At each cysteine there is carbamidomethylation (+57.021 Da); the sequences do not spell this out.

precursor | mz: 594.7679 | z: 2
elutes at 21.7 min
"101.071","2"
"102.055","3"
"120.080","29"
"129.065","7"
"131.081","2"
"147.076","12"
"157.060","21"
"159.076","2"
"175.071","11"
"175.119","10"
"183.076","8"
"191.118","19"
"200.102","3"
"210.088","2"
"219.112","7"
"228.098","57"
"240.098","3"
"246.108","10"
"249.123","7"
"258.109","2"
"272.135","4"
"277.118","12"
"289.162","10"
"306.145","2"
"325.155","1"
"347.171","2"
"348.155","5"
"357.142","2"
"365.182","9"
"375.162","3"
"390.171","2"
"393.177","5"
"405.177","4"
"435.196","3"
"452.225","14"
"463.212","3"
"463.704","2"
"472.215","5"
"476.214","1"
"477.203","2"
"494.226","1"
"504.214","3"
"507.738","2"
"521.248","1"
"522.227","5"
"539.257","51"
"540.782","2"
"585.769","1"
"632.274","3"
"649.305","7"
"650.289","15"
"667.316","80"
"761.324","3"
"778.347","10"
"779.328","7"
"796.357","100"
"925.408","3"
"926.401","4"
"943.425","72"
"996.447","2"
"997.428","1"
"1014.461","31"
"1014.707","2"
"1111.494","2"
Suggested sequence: SSAFEQSYNR
P(correct): 0.99
Other contenders: none in contention
PTMs: none
Share of listed intensity explained: 91%
Cleavages seen: 8 of 9
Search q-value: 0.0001
Stretches of unproven order: none
Peak annotations: y6 (796.357), y5 (667.316), y7 (943.425), b3-H2O (228.098), y4 (539.257), y8 (1014.461), imm F (120.080), b2-H2O (157.060), AF-CO internal (191.118), y3 (452.225), a2 (147.076), FE internal (277.118), b2 (175.071), y6-H2O (778.347), y2 (289.162), b3 (246.108), y1 (175.119), a4 (365.182), y5-H2O (649.305), y6-NH3 (779.328), AF internal (219.112), FE-CO internal (249.123), AFE internal (348.155), b4 (393.177), y7++ (472.215), y2-NH3 (272.135), y7-NH3 (926.401), FEQ internal (405.177), y3-NH3 (435.196), EQ-H2O internal (240.098), y7-H2O++ (463.212), b4-H2O (375.162), imm E (102.055), y7-H2O (925.408), y7-NH3++ (463.704), EQ internal (258.109), SA-CO internal (131.081), y6-NH3++ (390.171), SAF internal (306.145), y8-H2O (996.447), imm Q (101.071), y8++ (507.738), SA internal (159.076), AFEQ internal (476.214), y4-H2O (521.248), y5-H2O++ (325.155), y8-NH3 (997.428)

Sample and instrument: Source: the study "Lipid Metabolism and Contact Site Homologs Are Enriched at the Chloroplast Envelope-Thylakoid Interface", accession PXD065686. The sample was taken from Lathyrus oleraceus. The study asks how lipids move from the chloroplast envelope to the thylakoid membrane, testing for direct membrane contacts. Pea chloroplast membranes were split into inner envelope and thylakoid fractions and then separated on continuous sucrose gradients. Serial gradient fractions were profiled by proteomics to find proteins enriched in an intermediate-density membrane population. Conditions of this sample: material: chloroplast membrane fraction; extract: sucrose gradient membrane fraction, in-gel tryptic digest. The proteins underwent trypsin digestion. These spectra were measured on Orbitrap Eclipse.